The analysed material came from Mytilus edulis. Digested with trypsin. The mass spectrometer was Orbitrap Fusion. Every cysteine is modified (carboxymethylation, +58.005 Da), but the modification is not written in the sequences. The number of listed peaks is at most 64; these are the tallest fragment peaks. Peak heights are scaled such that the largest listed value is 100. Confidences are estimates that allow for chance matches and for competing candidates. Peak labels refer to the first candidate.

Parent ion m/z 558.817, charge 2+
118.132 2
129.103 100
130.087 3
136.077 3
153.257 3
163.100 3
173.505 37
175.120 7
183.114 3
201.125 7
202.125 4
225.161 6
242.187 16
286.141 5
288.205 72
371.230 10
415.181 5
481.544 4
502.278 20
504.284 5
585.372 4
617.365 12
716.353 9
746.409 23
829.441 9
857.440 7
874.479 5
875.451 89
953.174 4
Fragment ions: 175.120 [y1]; 288.205 [y2]; 504.284 [y4]; 617.365 [y5]; 746.409 [y6]; 875.451 [y7]; 502.278 [y8^2]; 242.187 [b2]; 371.230 [b3]; 829.441 [b7]; 857.440 [y7-H2O]; 225.161 [b2-NH3]
Best candidate: LKEEITN(+0.98)LR (99%)
Modifications: deamidation on N7 | Molecular formula: C48H85N13O17 | Calculated monoisotopic mass: 1115.6186 Da | Share of listed intensity explained: 58% | Protein match: Uncharacterized protein (MEDL_48358, A0A8S3TQ41) | Taxon: Mytilus edulis | Neutral mass: 1115.619 Da | Order not shown by the fragments: T6-N7